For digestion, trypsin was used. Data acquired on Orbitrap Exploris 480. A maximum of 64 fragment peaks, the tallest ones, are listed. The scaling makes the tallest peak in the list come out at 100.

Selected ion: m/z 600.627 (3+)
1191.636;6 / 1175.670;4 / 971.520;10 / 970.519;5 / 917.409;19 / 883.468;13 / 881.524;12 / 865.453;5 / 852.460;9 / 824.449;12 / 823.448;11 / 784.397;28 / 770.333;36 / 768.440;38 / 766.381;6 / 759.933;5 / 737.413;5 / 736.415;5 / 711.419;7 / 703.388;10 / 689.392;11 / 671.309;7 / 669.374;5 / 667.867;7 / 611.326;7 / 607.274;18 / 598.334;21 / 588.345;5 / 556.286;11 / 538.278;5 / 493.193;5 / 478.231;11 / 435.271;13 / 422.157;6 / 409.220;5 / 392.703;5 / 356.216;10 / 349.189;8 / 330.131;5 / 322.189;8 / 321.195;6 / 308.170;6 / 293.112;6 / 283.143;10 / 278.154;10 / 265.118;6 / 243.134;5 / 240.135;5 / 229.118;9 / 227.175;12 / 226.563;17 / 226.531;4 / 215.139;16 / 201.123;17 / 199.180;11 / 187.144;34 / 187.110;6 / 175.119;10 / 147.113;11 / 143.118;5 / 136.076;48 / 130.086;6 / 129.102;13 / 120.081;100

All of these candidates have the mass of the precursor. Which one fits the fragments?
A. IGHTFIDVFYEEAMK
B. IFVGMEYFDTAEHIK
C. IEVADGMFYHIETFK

A, which is IGHTFIDVFYEEAMK.

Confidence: firm
Peaks accounted for: immonium F 120.081, immonium Y 136.076, y6 770.333, b7 784.397, y7 917.409, y5 607.274, internal ID-CO 201.123, b8 883.468, y1-H2O 129.102, y4 478.231, b5 556.286, y1 147.113, y2 278.154, internal ID 229.118, y3 349.189, internal YE 293.112, b3 308.170, internal YEE 422.157, internal YE-CO 265.118, b7-H2O 766.381, y1-NH3 130.086, b8-H2O 865.453, a2 143.118, b4 409.220, b5-H2O 538.278, b7++ 392.703, internal EEA 330.131, internal YEEA 493.193, b6 669.374